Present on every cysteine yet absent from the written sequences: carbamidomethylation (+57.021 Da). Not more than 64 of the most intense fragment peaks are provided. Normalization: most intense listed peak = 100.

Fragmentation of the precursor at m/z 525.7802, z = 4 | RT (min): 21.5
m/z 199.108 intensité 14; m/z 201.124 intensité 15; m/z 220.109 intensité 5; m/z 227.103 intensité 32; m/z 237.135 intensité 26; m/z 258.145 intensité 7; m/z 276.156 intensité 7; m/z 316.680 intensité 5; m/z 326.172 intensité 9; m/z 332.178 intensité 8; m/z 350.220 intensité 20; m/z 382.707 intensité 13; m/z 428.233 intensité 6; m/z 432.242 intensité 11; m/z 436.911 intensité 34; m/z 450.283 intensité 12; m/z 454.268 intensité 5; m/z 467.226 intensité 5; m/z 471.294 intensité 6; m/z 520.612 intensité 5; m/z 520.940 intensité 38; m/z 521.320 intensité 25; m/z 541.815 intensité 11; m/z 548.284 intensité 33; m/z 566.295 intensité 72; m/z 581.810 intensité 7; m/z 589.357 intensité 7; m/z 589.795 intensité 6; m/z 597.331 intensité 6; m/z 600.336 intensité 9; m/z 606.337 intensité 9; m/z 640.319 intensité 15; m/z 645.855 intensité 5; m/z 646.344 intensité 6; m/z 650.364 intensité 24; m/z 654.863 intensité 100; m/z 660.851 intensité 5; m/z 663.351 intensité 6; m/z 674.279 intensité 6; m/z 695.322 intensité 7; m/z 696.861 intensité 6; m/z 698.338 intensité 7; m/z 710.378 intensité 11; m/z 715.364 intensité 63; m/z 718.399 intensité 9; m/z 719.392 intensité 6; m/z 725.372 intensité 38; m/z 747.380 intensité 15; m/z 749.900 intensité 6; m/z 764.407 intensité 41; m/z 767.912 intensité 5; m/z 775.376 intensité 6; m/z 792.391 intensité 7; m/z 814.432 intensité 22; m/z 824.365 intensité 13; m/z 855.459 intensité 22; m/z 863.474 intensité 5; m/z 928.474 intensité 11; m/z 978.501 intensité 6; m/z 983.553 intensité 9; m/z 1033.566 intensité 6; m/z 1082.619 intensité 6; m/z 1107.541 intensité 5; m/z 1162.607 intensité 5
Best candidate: VHISEPEPEVKHESLLEK
Reliability: 99%
Alternatives: -
Modifications: none
Formula: C93H150N24O31
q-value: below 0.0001
Protein: Dehydrin ERD14 (ERD14, P42763)
Protein positions: 56-73
Taxon: Arabidopsis thaliana
Precursor neutral mass: 2099.092 Da
Fragment matches:
m/z 654.863: y11++
m/z 566.295: b5
m/z 436.911: y11+++
m/z 548.284: b5-H2O
m/z 227.103: internal EP
m/z 237.135: b2
m/z 855.459: y7
m/z 350.220: b3
m/z 201.124: internal IS
m/z 747.380: b13-H2O++
m/z 199.108: internal EP-CO
m/z 541.815: y9++
m/z 710.378: y12-H2O++
m/z 983.553: y8
m/z 606.337: y10++
m/z 326.172: internal PEV
m/z 718.399: y6
m/z 332.178: b6++
m/z 792.391: b7
m/z 276.156: y2
m/z 258.145: y2-H2O
m/z 589.357: y5
m/z 1082.619: y9
m/z 597.331: y10-H2O++
m/z 428.233: y7++
m/z 663.351: b6
m/z 646.344: y11-NH3++
m/z 767.912: y13++
m/z 645.855: y11-H2O++
m/z 467.226: internal HISE
m/z 454.268: internal PEVK
Likely interfering peptide: KGLTAEDVNEAFRK/3 at m/z 526.61, with y3 450.283, b5 471.294, y4 521.320, b6 600.336, y5 650.364, b7 715.364, y6 764.407, b8 814.432, y7 863.474, b9 928.474, y8 978.501, y9 1107.541

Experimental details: Sample source (organism): Arabidopsis thaliana. Experimental condition: material: whole seedlings; time: 11 days old. Enzymatic digestion was performed using trypsin. Instrument: Orbitrap Fusion Lumos, HCD.